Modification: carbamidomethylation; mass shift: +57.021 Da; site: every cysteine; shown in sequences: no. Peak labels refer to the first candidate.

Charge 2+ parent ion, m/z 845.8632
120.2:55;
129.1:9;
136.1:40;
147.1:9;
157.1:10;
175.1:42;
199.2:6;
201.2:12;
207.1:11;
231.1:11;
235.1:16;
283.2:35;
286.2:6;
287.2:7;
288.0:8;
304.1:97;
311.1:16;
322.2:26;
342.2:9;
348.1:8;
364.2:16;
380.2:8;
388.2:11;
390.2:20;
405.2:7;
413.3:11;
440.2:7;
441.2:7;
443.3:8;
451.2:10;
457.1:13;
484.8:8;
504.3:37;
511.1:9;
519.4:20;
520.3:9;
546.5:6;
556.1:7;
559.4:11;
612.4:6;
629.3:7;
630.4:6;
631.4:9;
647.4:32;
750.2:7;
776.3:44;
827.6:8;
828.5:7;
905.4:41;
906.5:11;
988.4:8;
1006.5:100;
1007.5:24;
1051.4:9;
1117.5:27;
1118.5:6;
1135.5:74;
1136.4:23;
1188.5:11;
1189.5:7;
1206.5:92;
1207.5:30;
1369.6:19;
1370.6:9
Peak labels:
390.2 → y3 +SQR
519.4 → y4 +E
647.4 → y5 +Q
776.3 → y6 +E
905.4 → y7 +E
1006.5 → y8 +T
1135.5 → y9 +E
1206.5 → y10 +A
1369.6 → y11 +Y
322.2 → b3 +SSF
556.1 → b5 +YA
286.2 → y2-NH3
629.3 → y5-H2O
988.4 → y8-H2O
1117.5 → y9-H2O
559.4 → y9-H2O++
1188.5 → y10-H2O
157.1 → b2-H2O
304.1 → b3-H2O
147.1 → a2
457.1 → a4
175.1 → y1 or b2
120.2 → immonium F
136.1 → immonium Y
520.3 → y4 isotope
906.5 → y7 isotope
1007.5 → y8 isotope
1136.4 → y9 isotope
1207.5 → y10 isotope
Rank 1: SSFYAETEEQESQR
How sure: 0.99
Modified residues: none | Theoretical neutral mass: 1689.7118 Da | Intensity explained: 71% | From protein: Adenosylmethionine--8-amino-7-oxononanoate transaminase (MSMEG_2450, A0QV52) | Location: 195-208

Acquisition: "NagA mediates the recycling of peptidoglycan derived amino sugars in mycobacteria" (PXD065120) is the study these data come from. Biological source: Mycolicibacterium smegmatis. Experimental condition: material: whole cells; medium: Middlebrook 7H9; time: mid-exponential phase (OD600 0.8); genotype: nagA deletion mutant. enzyme=trypsin. Instrument | Orbitrap Fusion. Fragment masses are of low resolution, good to about 0.5 m/z.